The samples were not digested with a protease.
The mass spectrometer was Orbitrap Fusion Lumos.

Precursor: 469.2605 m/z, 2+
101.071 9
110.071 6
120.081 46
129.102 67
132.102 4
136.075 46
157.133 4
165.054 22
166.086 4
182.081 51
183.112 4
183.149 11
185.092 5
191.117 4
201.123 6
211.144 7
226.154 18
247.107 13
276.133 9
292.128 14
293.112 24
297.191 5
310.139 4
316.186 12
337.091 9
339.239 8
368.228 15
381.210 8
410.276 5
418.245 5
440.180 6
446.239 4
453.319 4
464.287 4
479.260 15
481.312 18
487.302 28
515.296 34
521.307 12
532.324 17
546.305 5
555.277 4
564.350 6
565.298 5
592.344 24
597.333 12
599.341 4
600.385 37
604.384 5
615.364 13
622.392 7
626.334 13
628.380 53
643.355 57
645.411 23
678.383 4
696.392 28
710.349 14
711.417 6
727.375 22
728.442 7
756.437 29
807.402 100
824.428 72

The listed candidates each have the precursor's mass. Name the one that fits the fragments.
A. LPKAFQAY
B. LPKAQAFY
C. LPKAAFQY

The answer is LPKAAFQY, option C. The counts of b and y ions that match are 7 for A, 7 for B and 10 for C.

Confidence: 0.99
Peaks accounted for: 101.071: immonium Q, 120.081: immonium F, 136.075: immonium Y, 182.081: y1, 183.149: a2, 211.144: b2, 226.154: int PK, 276.133: int FQ, 292.128: y2-H2O, 293.112: y2-NH3, 297.191: int PKA, 310.139: y2, 339.239: b3, 368.228: int PKAA, 410.276: b4, 418.245: int KAAF, 440.180: y3-NH3, 453.319: a5, 464.287: b5-NH3, 481.312: b5, 515.296: int PKAAF, 600.385: a6, 628.380: b6, 643.355: int PKAAFQ, 710.349: y6-NH3, 727.375: y6, 728.442: a7, 756.437: b7, 807.402: y7-NH3, 824.428: y7